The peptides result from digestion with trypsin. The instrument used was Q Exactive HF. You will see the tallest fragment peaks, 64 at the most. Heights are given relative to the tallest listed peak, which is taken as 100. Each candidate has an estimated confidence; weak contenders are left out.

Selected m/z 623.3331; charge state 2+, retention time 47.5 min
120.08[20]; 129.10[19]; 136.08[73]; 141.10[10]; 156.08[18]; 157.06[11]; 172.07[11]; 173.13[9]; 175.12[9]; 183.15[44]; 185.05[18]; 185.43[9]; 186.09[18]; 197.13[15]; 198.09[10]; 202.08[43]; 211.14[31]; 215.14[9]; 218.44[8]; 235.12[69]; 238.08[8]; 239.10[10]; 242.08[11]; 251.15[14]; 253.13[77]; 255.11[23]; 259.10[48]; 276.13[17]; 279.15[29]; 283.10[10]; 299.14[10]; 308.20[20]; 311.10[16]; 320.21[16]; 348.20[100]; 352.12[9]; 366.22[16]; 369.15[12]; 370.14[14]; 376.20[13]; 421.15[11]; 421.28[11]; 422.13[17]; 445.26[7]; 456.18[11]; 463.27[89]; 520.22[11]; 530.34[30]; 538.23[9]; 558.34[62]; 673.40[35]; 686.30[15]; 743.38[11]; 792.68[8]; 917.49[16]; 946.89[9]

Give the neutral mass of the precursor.
It comes to 1244.652 Da, via (m/z − 1.00728) × 2.

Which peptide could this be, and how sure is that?
SNGQSVPIPIHP
Probability correct: 90%
Runners-up: SNGQSVPIPLHP, 10%
Mass alone cannot separate the I and L versions.

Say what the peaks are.
y3-H2O 348.20 | y4 463.27 | y2 253.13 | y2-H2O 235.12 | int(PIPIH) 558.34 | b3 259.10 | b2 202.08 | y6 673.40 | int(PIP) 308.20 | b2-NH3 185.05 | y3 366.22 | b4-NH3 370.14 | b4-H2O 369.15 | int(PIPI) 421.28 | b5-H2O 456.18 | b3-NH3 242.08

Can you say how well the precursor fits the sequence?
Since the calculated m/z is 623.3329, the error works out to +0.2 ppm.

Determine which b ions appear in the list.
b2 and b3.